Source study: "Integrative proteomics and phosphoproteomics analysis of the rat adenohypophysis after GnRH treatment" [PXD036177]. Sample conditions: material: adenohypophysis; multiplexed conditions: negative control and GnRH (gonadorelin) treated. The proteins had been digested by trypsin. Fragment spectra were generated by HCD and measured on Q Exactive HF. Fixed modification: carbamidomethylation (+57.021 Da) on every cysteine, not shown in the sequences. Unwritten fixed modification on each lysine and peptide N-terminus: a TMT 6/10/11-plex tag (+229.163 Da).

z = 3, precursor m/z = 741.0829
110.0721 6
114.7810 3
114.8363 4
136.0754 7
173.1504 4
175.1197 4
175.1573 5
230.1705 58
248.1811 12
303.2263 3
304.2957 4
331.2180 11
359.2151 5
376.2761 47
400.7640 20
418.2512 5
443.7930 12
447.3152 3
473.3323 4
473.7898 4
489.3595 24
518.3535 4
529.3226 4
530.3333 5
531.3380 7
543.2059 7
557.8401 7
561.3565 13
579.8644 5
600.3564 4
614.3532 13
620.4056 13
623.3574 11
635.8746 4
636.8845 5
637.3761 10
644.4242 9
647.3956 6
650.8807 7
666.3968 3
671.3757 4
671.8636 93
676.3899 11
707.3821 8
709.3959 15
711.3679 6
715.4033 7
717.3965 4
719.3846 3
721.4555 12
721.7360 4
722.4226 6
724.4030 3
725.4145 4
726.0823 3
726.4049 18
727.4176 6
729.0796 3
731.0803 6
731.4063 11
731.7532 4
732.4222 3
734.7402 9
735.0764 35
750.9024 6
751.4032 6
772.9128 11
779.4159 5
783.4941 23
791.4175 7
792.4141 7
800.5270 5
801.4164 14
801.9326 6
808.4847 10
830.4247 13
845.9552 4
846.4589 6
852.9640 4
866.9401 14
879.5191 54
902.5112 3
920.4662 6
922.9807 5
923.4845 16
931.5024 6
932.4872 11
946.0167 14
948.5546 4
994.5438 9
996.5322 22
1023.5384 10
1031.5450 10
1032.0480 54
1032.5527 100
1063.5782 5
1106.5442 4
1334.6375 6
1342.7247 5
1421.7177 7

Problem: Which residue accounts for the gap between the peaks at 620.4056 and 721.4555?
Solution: The match is threonine (T): gap 101.0499, residue mass 101.0477.

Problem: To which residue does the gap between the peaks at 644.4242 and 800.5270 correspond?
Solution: The residue matching the gap of 156.1028 is arginine (R), residue mass 156.1011.

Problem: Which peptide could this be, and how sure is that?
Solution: TSILRPGGSEDASTMLK [confident, 99%]

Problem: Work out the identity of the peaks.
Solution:
230.1705 → tag ion
303.2263 → a1
331.2180 → b1
376.2761 → y1
400.7640 → b5++
418.2512 → b2
489.3595 → y2
531.3380 → b3
543.2059 → internal PGGSED
614.3532 → b10++
620.4056 → y3
644.4242 → b4
671.8636 → b11++
707.3821 → b12++
711.3679 → y12++
721.4555 → y4
735.0764 → p-H2O+++
750.9024 → b13++
751.4032 → b13++ isotope
783.4941 → b5-NH3
792.4141 → b14-H2O++
800.5270 → b5
801.4164 → b14++
808.4847 → y5
845.9552 → y14++
846.4589 → y14++ isotope
866.9401 → b15++
879.5191 → y6
902.5112 → y15++
923.4845 → b16++
946.0167 → y16++
994.5438 → y7
1106.5442 → y8-NH3
1342.7247 → b11
1421.7177 → y12

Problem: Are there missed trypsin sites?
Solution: Missed cleavages: none.